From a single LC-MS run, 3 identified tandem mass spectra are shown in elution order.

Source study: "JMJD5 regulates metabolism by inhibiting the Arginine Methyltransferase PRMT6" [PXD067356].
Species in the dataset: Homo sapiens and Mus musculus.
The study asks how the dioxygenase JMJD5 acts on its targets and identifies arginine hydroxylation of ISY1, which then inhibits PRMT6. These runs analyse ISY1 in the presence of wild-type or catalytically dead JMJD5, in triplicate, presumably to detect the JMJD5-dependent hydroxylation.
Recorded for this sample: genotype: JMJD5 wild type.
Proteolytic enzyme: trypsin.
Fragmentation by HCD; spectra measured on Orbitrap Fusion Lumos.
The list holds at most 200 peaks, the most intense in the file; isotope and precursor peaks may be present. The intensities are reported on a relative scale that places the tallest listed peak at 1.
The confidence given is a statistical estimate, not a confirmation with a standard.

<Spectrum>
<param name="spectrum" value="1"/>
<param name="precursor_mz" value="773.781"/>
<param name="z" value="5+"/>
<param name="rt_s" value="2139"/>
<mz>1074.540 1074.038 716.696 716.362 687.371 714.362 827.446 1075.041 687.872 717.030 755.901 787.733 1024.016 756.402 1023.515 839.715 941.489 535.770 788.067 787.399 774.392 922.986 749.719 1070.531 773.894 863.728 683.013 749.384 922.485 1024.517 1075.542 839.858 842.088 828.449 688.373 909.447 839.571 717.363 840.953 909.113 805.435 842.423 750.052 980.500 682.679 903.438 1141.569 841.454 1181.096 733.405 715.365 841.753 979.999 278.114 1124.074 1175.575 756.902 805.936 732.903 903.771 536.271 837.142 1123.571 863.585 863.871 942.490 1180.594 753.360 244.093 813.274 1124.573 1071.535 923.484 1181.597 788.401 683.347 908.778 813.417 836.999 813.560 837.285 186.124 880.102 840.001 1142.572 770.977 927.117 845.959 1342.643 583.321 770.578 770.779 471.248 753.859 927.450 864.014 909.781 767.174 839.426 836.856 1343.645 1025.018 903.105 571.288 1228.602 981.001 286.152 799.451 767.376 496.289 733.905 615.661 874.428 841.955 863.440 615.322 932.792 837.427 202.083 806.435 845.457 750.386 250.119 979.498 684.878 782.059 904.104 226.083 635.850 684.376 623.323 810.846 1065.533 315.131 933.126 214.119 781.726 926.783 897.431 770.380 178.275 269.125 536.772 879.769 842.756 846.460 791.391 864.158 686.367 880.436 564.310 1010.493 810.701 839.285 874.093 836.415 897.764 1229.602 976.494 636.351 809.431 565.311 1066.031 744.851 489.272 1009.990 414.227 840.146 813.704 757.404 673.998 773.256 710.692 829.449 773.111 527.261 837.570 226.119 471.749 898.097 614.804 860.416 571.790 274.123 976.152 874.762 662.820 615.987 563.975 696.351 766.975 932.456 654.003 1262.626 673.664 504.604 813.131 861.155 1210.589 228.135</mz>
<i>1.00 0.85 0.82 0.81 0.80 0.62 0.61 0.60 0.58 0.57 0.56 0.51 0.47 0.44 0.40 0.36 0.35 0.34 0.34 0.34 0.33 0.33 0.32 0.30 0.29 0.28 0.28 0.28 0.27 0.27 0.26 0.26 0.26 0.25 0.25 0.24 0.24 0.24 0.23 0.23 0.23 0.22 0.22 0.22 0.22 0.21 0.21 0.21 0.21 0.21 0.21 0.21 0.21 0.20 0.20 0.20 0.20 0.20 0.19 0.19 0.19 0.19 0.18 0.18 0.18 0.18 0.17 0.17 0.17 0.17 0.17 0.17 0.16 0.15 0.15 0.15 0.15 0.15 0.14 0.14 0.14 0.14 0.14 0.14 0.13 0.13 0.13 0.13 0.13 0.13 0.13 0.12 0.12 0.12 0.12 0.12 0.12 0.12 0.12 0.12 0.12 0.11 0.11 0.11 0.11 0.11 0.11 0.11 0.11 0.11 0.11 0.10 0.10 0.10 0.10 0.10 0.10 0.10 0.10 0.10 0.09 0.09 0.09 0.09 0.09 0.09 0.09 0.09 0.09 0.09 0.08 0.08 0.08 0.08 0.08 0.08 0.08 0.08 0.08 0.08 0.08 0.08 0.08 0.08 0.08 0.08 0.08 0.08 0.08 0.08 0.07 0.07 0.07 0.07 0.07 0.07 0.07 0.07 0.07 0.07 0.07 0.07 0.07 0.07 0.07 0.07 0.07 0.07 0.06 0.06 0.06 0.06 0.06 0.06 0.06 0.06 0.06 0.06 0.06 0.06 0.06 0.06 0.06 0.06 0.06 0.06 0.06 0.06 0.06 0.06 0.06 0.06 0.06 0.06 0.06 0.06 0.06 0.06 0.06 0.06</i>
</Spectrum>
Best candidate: ERPISMINEASNYNVTSDYAVHPMSPVGRTSRASK
Confidence: confident, 99%
Monoisotopic mass: 3863.8683 Da
Explained intensity: 74%
Organism: Homo sapiens
Order not fixed by the main ion series: E1-R2, P3-I4, P23-K35
Peaks accounted for: NV-CO internal (186.124), SN internal (202.083), NV internal (214.119), NE-H2O internal (226.083), IN internal (228.135), NE internal (244.093), NY-CO internal (250.119), b2-NH3 (269.125), NY internal (278.114), b2 (286.152), NEA internal (315.131), b7²⁺ (414.227), b8²⁺ (471.248), b8²⁺+i (471.749), b4 (496.289), b9-NH3²⁺ (527.261), b9²⁺ (535.770), b9²⁺+i (536.271), b9²⁺+2i (536.772), b10²⁺ (571.288), b10²⁺+i (571.790), b5 (583.321), b11²⁺ (614.804), y17³⁺ (615.322), y17³⁺+i (615.661), b12-H2O²⁺ (662.820), y19³⁺ (682.679), y19³⁺+i (683.013), y19³⁺+2i (683.347), a6 (686.367), y13²⁺ (687.371), y13²⁺+i (687.872), y13²⁺+2i (688.373), b6-H2O (696.351), b6 (714.362), b6+i (715.365), y20³⁺ (716.362), y20³⁺+i (716.696), y20³⁺+2i (717.030), y20³⁺+3i (717.363), b13-NH3²⁺ (744.851), y21³⁺ (749.384), y21³⁺+i (749.719), y21³⁺+2i (750.052), y21³⁺+3i (750.386), b13²⁺ (753.360), b13²⁺+i (753.859), y14²⁺ (755.901), y14²⁺+i (756.402), y14²⁺+2i (756.902), y14²⁺+3i (757.404), parent-NH3⁵⁺ (770.380), parent-NH3⁵⁺+i (770.578), parent-NH3⁵⁺+2i (770.779), parent-NH3⁵⁺+3i (770.977), y22³⁺ (787.399), y22³⁺+i (787.733), y22³⁺+2i (788.067), y22³⁺+3i (788.401), a7 (799.451), y15²⁺ (805.435), y15²⁺+i (805.936), y15²⁺+2i (806.435), b7-H2O (809.431), b7 (827.446), b7+i (828.449), b7+2i (829.449), y16²⁺ (840.953), y16²⁺+i (841.454), y23³⁺ (841.753), y16²⁺+2i (841.955), y23³⁺+i (842.088), y23³⁺+2i (842.423), y23³⁺+3i (842.756), y8-NH3 (845.457), y8-NH3+i (846.460), y24³⁺ (879.769), y24³⁺+i (880.102), y24³⁺+2i (880.436), y25³⁺ (908.778), y25³⁺+i (909.113), y25³⁺+2i (909.447), y25³⁺+3i (909.781), y17²⁺ (922.485), y17²⁺+i (922.986), y17²⁺+2i (923.484), y26³⁺ (932.456), y26³⁺+i (932.792), y26³⁺+2i (933.126), b8 (941.489), b8+i (942.490), y18²⁺ (979.999), y18²⁺+i (980.500), y18²⁺+2i (981.001), y19²⁺ (1023.515), y19²⁺+i (1024.016), y19²⁺+2i (1024.517), y19²⁺+3i (1025.018), y20-NH3²⁺ (1065.533), y20-NH3²⁺+i (1066.031), b9 (1070.531), b9+i (1071.535), y20²⁺ (1074.038), y20²⁺+i (1074.540), y20²⁺+2i (1075.041), y20²⁺+3i (1075.542), y21²⁺ (1123.571), y21²⁺+i (1124.074), y21²⁺+2i (1124.573), b10 (1141.569), b10+i (1142.572), y22²⁺ (1180.594), y22²⁺+i (1181.096), y22²⁺+2i (1181.597), b11-H2O (1210.589), b11 (1228.602), b11+i (1229.602), b12 (1342.643), b12+i (1343.645)

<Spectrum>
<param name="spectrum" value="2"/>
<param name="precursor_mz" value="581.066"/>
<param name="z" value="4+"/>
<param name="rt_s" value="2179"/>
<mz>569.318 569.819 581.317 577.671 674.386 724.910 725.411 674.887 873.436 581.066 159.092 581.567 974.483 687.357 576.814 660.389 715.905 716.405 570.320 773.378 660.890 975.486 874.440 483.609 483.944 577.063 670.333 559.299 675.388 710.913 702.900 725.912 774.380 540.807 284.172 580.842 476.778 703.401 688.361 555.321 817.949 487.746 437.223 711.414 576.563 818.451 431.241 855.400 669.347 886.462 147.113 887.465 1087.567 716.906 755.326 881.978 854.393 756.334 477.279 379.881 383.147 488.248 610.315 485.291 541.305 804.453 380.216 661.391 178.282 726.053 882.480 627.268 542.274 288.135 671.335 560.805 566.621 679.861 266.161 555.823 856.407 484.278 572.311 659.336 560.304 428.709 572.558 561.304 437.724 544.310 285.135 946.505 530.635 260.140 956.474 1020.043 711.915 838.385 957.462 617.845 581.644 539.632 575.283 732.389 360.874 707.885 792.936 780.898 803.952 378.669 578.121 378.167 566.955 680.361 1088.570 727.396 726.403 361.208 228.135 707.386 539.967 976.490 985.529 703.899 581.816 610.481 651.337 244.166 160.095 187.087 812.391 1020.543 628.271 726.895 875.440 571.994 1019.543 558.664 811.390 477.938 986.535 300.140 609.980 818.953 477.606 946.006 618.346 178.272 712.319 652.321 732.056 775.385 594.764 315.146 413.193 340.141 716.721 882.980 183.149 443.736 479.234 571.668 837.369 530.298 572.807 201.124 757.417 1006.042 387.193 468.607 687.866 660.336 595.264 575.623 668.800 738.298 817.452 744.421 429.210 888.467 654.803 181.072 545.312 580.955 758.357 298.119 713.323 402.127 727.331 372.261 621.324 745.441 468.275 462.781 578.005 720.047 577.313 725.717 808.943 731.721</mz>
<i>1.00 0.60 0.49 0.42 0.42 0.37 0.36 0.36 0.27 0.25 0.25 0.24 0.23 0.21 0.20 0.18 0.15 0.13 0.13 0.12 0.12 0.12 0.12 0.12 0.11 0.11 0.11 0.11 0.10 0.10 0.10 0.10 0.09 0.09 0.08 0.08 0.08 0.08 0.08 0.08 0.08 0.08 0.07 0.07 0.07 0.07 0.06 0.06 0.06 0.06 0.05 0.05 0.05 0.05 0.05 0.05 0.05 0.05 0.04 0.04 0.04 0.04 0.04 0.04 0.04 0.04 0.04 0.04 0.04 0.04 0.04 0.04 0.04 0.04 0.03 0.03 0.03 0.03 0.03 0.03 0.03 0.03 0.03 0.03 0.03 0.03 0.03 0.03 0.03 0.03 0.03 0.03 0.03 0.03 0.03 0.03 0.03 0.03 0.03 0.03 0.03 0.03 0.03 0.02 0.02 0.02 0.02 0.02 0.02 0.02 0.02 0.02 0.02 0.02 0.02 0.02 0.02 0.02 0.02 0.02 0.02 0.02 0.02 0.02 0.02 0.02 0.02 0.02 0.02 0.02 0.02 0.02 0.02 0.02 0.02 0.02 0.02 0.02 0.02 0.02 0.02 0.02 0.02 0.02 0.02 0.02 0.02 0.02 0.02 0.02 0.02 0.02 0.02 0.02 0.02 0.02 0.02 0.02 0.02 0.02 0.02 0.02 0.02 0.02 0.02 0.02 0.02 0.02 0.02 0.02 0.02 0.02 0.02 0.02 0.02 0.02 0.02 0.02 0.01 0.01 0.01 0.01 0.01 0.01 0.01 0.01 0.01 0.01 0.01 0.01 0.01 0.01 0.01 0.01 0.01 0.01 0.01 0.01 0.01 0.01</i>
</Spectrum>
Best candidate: RTVRPWGVQGPLTWQQFHK
Confidence: confident, 99%
Monoisotopic mass: 2320.2341 Da
Explained intensity: 69%
Order not fixed by the main ion series: R1-V8
Peaks accounted for: y1 (147.113), imm(W) (159.092), imm(W)+i (160.095), TV internal (201.124), VQ internal (228.135), TW-CO internal (260.140), y2-H2O (266.161), y2 (284.172), FH internal (285.135), TW internal (288.135), WQ internal (315.146), b9³⁺ (360.874), b9³⁺+i (361.208), b10³⁺ (379.881), b10³⁺+i (380.216), QFH internal (413.193), y6-NH3²⁺ (428.709), y6-NH3²⁺+i (429.210), y3 (431.241), y6²⁺ (437.223), y6²⁺+i (437.724), b8²⁺ (476.778), b8²⁺+i (477.279), y7-NH3²⁺ (479.234), b13³⁺ (483.609), b13³⁺+i (483.944), b13³⁺+2i (484.278), y7²⁺ (487.746), y7²⁺+i (488.248), b9²⁺ (540.807), b9²⁺+i (541.305), y4-NH3 (542.274), y4 (559.299), y4+i (560.304), b10-NH3²⁺ (560.805), b10-NH3²⁺+i (561.304), b10²⁺ (569.318), b10²⁺+i (569.819), b10²⁺+2i (570.320), parent-H2O⁴⁺ (576.563), parent-NH3⁴⁺ (576.814), parent-NH3⁴⁺+i (577.063), parent-NH3⁴⁺+2i (577.313), parent⁴⁺ (581.066), parent⁴⁺+i (581.317), parent⁴⁺+2i (581.567), parent⁴⁺+3i (581.816), b11²⁺ (617.845), b11²⁺+i (618.346), y10²⁺ (621.324), y5-NH3 (670.333), y5-NH3+i (671.335), b12²⁺ (674.386), b12²⁺+i (674.887), b12²⁺+2i (675.388), y5 (687.357), y5+i (688.361), b13-H2O²⁺ (715.905), b13-H2O²⁺+i (716.405), b13-H2O²⁺+2i (716.906), b13²⁺ (724.910), b13²⁺+i (725.411), b18³⁺ (725.717), b13²⁺+2i (725.912), b14-H2O²⁺ (808.943), b14²⁺ (817.949), b14²⁺+i (818.451), b14²⁺+2i (818.953), y6 (873.436), y6+i (874.440), y6+2i (875.440), b15²⁺ (881.978), b15²⁺+i (882.480), b15²⁺+2i (882.980), b16²⁺ (946.006), b16²⁺+i (946.505), y7-H2O (956.474), y7-NH3 (957.462), y7 (974.483), y7+i (975.486), y7+2i (976.490), b17²⁺ (1019.543), b17²⁺+i (1020.043), b17²⁺+2i (1020.543), y8 (1087.567), y8+i (1088.570)

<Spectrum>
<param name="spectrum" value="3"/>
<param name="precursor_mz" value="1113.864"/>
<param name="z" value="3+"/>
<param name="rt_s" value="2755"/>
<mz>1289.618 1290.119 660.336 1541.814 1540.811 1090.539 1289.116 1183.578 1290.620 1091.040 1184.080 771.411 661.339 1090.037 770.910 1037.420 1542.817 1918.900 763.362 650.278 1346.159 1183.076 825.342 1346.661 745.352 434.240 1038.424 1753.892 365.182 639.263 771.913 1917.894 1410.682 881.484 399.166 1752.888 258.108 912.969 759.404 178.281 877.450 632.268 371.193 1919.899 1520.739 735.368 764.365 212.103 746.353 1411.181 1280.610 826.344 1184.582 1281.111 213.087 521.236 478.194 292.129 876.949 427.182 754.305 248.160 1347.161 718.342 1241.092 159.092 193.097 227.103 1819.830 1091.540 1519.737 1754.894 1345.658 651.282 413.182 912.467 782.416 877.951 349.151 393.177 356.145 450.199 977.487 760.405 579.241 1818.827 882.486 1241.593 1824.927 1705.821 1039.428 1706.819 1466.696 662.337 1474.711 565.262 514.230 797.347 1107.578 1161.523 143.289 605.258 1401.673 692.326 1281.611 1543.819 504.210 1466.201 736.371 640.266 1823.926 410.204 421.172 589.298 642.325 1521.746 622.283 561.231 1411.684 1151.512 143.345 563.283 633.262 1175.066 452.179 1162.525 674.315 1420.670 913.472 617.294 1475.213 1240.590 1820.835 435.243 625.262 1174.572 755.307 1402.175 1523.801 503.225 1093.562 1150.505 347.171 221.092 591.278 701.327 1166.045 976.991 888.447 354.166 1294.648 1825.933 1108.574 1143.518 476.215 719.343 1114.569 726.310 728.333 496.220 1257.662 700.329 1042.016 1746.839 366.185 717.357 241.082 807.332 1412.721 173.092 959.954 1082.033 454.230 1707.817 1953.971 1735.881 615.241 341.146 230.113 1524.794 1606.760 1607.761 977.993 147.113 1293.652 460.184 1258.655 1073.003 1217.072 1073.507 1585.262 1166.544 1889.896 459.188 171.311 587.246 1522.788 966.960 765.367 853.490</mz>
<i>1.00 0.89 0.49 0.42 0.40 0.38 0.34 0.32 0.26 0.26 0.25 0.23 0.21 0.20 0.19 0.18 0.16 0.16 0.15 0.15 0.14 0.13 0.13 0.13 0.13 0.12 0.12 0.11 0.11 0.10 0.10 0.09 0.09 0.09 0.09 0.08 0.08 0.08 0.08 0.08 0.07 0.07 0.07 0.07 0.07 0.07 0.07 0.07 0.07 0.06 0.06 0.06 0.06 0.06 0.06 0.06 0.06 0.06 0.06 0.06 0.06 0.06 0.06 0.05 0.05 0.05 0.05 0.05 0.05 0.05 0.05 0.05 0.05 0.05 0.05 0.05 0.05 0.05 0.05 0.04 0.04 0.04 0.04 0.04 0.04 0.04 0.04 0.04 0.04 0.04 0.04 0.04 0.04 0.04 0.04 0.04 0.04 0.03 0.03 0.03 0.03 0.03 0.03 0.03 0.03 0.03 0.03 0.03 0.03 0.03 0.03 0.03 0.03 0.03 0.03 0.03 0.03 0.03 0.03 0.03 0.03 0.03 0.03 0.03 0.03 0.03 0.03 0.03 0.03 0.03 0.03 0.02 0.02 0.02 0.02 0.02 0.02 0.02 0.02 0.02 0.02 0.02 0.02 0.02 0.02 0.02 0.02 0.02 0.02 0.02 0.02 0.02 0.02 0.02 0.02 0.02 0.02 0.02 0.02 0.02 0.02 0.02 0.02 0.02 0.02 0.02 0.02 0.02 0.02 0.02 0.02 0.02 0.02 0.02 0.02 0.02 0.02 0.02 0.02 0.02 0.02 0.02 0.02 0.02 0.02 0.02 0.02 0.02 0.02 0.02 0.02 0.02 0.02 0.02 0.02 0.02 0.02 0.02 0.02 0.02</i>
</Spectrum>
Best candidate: ATGYQELPDWPEEAPDPSVRNVEVPEWTK
Confidence: confident, 99%
Monoisotopic mass: 3338.5732 Da
Explained intensity: 75%
Order not fixed by the main ion series: A1-T2, P11-E12, P15-D16, P17-V19, R20-V22
Peaks accounted for: y1 (147.113), imm(W) (159.092), b2 (173.092), b3-H2O (212.103), b3 (230.113), y2 (248.160), GYQ internal (349.151), PEE internal (356.145), a4 (365.182), a4+i (366.185), QEL internal (371.193), b4 (393.177), PDW internal (399.166), WPE internal (413.182), YQE internal (421.172), PEEA internal (427.182), y3 (434.240), y3+i (435.243), TGYQ internal (450.199), GYQE internal (478.194), PDWP internal (496.220), b5-H2O (503.225), b5-NH3 (504.210), PEWT internal (514.230), b5 (521.236), y4 (563.283), a6 (622.283), PDWPE internal (625.262), b6-H2O (632.268), PEEAPD internal (639.263), PEEAPD internal+i (640.266), y5-H2O (642.325), b6 (650.278), b6+i (651.282), y5 (660.336), y5+i (661.339), y5+2i (662.337), a7 (735.368), a7+i (736.371), b7-H2O (745.352), b7-H2O+i (746.353), PDWPEE internal (754.305), PDWPEE internal+i (755.307), y6 (759.404), y6+i (760.405), b7 (763.362), b7+i (764.365), b7+2i (765.367), y13²⁺ (770.910), y13²⁺+i (771.411), y13²⁺+2i (771.913), y15²⁺ (876.949), y15²⁺+i (877.450), y15²⁺+2i (877.951), y7 (888.447), y16²⁺ (912.467), y16²⁺+i (912.969), y16²⁺+2i (913.472), y17²⁺ (976.991), y17²⁺+i (977.487), y17²⁺+2i (977.993), y19²⁺ (1090.037), y19²⁺+i (1090.539), y19²⁺+2i (1091.040), y19²⁺+3i (1091.540), b10-H2O (1143.518), b10 (1161.523), b10+i (1162.525), y20-NH3²⁺ (1174.572), y20-NH3²⁺+i (1175.066), y20²⁺ (1183.076), y20²⁺+i (1183.578), y20²⁺+2i (1184.080), y20²⁺+3i (1184.582), y21²⁺ (1240.590), y21²⁺+i (1241.092), y21²⁺+2i (1241.593), y10 (1257.662), y10+i (1258.655), y22-NH3²⁺ (1280.610), y22-NH3²⁺+i (1281.111), y22-NH3²⁺+2i (1281.611), y22²⁺ (1289.116), y22²⁺+i (1289.618), y22²⁺+2i (1290.119), y22²⁺+3i (1290.620), y23²⁺ (1345.658), y23²⁺+i (1346.159), y23²⁺+2i (1346.661), y23²⁺+3i (1347.161), y24-NH3²⁺ (1401.673), y24-NH3²⁺+i (1402.175), y13-H2O (1522.788), y13-H2O+i (1523.801), y13-H2O+2i (1524.794), y13 (1540.811), y13+i (1541.814), y13+2i (1542.817), y13+3i (1543.819), y15 (1752.888), y15+i (1753.892), y15+2i (1754.894), y16 (1823.926), y16+i (1824.927), y16+2i (1825.933)